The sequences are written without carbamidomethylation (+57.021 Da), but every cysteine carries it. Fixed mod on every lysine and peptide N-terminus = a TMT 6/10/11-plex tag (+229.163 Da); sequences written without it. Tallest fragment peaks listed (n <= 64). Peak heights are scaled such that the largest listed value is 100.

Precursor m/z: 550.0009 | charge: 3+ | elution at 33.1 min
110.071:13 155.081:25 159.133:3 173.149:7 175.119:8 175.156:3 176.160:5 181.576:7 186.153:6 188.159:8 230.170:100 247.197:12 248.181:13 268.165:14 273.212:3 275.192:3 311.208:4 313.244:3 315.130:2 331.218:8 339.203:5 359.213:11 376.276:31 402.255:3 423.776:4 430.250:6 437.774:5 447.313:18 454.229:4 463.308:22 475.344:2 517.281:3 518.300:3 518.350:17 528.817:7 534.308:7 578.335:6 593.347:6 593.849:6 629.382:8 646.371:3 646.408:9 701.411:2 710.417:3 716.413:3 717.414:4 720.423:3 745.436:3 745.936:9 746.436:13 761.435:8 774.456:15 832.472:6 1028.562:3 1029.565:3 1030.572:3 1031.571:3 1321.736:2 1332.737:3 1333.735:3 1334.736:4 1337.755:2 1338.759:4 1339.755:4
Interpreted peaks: 230.170: cleaved tag; 331.218: a1; 339.203: y4²⁺; 359.213: b1; 376.276: y1; 402.255: a2; 430.250: b2; 437.774: b4²⁺; 463.308: y2; 517.281: b3; 578.335: y3; 593.347: b7²⁺; 593.849: b7²⁺ isotope; 774.456: y5
Best match: EASKPVDSK - confident
Elemental formula: C64[13C]12H129N14[15N]3O22
Calculated mass: 1646.9812 Da
Mass error: -0.2 ppm
Backbone bonds with an ion: 8 of 8
Neutral mass: 1646.981 Da
Order not shown by the fragments: none

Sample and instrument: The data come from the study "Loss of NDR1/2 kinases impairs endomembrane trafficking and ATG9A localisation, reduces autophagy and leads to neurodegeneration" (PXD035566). Source organism: Mus musculus. The sample: strain: C57BL/6J background; material: hippocampus; time: postnatal day 20; extract: total proteome (phospho-enrichment flow-through), high-pH reversed-phase fraction; tmt mix: 5 control and 5 Ndr1/2 double knockout hippocampi; fraction: high-pH fraction 4. enzyme=trypsin. Spectra from Orbitrap Eclipse, fragmentation method HCD.